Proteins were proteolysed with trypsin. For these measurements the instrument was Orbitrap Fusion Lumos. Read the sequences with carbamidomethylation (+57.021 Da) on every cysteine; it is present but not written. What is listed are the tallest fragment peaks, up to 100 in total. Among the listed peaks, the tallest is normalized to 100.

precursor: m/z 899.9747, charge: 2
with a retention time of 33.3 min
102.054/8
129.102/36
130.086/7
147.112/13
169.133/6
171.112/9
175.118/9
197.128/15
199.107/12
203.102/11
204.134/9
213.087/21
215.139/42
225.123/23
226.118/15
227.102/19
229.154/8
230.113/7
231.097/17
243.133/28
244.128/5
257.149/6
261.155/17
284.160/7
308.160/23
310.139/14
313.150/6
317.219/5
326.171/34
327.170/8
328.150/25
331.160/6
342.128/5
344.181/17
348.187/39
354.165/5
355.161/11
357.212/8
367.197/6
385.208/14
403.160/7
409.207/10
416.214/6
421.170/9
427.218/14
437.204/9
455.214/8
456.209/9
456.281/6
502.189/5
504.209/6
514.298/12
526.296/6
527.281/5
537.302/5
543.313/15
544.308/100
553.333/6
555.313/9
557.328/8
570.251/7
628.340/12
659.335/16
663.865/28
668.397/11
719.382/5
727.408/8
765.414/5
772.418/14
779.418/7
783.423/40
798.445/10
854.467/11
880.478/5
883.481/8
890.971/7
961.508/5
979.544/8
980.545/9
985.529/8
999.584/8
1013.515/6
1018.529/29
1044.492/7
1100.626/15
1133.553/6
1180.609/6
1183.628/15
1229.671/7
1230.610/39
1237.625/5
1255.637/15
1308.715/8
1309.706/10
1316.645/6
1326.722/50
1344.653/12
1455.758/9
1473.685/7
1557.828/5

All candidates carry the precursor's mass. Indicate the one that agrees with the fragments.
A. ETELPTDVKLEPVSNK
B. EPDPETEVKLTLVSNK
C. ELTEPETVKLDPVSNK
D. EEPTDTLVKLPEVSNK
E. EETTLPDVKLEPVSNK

Candidate C.

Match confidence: 99%
Annotation: [(102.054, "a1+"), (129.102, "y1-H2O+"), (130.086, "y1-NH3+"), (147.112, "y1+"), (169.133, "int PV-CO"), (197.128, "int PV"), (203.102, "int TE-CO"), (213.087, "int DP"), (215.139, "a2+"), (225.123, "b2-H2O+"), (227.102, "int EP"), (231.097, "int TE"), (243.133, "b2+"), (244.128, "y2-NH3+"), (261.155, "y2+"), (284.160, "int PVS"), (310.139, "int TEP-H2O"), (326.171, "b3-H2O+"), (328.150, "int TEP"), (331.160, "y3-NH3+"), (344.181, "b3+"), (348.187, "y3+"), (357.212, "int KLD"), (427.218, "int PETV"), (455.214, "b4-H2O+"), (456.281, "int VKLD"), (526.296, "y5-H2O+"), (527.281, "y5-NH3+"), (544.308, "y5+"), (555.313, "int PETVK"), (659.335, "y6+"), (663.865, "y12++"), (668.397, "int PETVKL"), (719.382, "y13-H2O++"), (772.418, "y7+"), (883.481, "y8-NH3+"), (890.971, "precursor-H2O++"), (999.584, "y9+"), (1100.626, "y10+"), (1229.671, "y11+"), (1237.625, "b11-H2O+"), (1255.637, "b11+"), (1308.715, "y12-H2O+"), (1309.706, "y12-NH3+"), (1326.722, "y12+"), (1455.758, "y13+")]
Probable second peptide in the scan: TPQENPDGYAVNPIER, 2+, precursor 900.43. Ions: y1+ 175.118, b2+ 199.107, b4+ 456.209, y4+ 514.298, b5+ 570.251, y5+ 628.340, y6+ 727.408, y7+ 798.445, y8+ 961.508, y9+ 1018.529, y10+ 1133.553, y11+ 1230.610, y12+ 1344.653, y13+ 1473.685